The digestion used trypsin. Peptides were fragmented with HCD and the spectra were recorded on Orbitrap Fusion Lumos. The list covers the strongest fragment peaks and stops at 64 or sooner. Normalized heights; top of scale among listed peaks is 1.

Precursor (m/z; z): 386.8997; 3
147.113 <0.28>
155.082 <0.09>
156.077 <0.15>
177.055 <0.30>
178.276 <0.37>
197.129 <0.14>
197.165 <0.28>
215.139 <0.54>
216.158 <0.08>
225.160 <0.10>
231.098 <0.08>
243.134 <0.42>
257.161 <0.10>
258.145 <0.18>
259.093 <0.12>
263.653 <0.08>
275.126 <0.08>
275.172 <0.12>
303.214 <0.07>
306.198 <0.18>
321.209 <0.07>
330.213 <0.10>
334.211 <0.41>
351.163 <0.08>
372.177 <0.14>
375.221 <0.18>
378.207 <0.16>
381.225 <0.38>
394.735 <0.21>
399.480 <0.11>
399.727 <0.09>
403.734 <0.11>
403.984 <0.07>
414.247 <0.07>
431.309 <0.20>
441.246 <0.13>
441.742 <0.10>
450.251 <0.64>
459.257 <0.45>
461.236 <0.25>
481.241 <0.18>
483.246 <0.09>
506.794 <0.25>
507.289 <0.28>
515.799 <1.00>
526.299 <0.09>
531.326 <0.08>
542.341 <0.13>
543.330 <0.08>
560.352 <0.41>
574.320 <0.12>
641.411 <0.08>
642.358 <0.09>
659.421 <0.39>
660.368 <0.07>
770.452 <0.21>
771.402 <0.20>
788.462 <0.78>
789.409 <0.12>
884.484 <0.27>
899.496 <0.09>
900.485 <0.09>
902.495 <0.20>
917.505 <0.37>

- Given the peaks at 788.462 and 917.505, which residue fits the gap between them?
  The two peaks differ by 129.043; this matches glutamate (E), residue mass 129.043.

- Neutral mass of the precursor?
  1157.677 Da, where the mass equals 3 times (m/z − 1.00728).

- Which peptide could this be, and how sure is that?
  {"KLEEVERKK": "firm, 99%"}

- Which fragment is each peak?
  147.113,y1
215.139,int LE-CO
216.158,y3++
225.160,b2-NH3
231.098,int EE-CO
243.134,int LE
259.093,int EE
321.209,y5-H2O++
330.213,y5++
372.177,int LEE
381.225,prec-NH3+++
394.735,y6++
414.247,int ERK
431.309,y3
450.251,y7-H2O++
459.257,y7++
483.246,b4-NH3
506.794,b8++
507.289,y8-NH3++
515.799,y8++
542.341,y4-H2O
543.330,y4-NH3
560.352,y4
641.411,y5-H2O
659.421,y5
770.452,y6-H2O
788.462,y6
884.484,b7
899.496,y7-H2O
900.485,y7-NH3
917.505,y7

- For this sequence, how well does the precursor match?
  +0.4 ppm, based on a calculated m/z of 386.8996.

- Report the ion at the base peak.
  Identity of m/z 515.799: y8++ - the last 8 residues (LEEVERKK), charge 2+.

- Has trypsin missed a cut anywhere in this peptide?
  Missed sites: 3, after K1, R7 and K8.

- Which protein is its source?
  Eukaryotic translation initiation factor 3 subunit A (EIF3A, Q14152, Homo sapiens), residues 850 to 858 (not unique: other genes encoding it, 1).